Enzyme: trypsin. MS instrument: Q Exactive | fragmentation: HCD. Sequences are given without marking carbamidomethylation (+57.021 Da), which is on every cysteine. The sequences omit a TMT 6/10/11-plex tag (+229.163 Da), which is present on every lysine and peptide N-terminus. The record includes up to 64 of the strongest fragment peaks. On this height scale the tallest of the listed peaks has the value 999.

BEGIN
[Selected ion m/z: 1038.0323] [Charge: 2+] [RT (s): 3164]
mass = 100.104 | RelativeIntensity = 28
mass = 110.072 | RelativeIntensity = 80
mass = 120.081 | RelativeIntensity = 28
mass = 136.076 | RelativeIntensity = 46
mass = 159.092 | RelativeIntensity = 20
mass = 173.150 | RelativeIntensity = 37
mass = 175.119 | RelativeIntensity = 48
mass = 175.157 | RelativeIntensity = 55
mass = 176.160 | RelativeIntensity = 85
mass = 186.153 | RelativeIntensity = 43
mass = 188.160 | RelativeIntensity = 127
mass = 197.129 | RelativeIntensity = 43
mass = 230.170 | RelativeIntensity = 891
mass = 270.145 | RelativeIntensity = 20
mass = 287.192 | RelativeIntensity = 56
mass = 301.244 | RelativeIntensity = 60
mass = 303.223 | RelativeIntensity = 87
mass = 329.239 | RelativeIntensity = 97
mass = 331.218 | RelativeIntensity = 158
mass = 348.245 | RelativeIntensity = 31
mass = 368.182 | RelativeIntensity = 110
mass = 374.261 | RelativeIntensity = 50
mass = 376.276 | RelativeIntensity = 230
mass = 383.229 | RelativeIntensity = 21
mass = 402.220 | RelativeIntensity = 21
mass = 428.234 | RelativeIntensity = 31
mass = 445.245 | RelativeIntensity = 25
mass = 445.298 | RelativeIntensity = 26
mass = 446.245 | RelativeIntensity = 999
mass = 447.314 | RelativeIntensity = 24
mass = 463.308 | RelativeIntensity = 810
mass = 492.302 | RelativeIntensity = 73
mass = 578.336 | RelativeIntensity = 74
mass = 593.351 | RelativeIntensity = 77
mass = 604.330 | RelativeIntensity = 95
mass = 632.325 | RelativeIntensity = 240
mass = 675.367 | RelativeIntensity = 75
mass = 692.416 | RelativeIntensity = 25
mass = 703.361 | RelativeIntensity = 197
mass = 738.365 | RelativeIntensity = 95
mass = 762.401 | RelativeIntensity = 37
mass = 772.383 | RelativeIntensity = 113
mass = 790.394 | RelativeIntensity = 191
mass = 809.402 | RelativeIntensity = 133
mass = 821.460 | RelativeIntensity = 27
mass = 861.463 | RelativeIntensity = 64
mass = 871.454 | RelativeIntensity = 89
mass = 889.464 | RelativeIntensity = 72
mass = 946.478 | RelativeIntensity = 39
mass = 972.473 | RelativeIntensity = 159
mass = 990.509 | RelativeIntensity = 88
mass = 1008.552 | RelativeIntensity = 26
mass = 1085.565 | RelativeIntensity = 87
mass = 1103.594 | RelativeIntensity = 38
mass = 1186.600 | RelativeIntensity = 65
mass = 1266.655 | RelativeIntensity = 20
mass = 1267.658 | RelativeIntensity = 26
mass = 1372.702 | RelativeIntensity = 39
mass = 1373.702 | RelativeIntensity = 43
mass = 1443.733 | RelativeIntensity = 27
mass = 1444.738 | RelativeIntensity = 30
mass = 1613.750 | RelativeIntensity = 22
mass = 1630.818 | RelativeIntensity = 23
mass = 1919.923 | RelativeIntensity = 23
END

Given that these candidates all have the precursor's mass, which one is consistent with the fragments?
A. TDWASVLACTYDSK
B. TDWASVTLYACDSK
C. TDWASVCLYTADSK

Answer: B
Matched b and y ions per candidate: 12 for A, 18 for B and 12 for C.

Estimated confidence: 0.99
Assigned peaks: 376.276 is y1 | 463.308 is y2 | 578.336 is y3 | 738.365 is y4 | 809.402 is y5 | 972.473 is y6 | 1186.600 is y8 | 1372.702 is y10 | 1443.733 is y11 | 331.218 is b1 | 446.245 is b2 | 632.325 is b3 | 703.361 is b4 | 790.394 is b5 | 889.464 is b6 | 990.509 is b7 | 1103.594 is b8 | 1266.655 is b9 | 445.298 is y2-18 | 1267.658 is y9-18 | 428.234 is b2-18 | 772.383 is b5-18 | 871.454 is b6-18 | 303.223 is a1 | 604.330 is a3 | 675.367 is a4 | 762.401 is a5 | 861.463 is a6 | 136.076 is imm(Y) | 159.092 is imm(W) | 230.170 is cleaved tag | 1373.702 is y10 13C | 1444.738 is y11 13C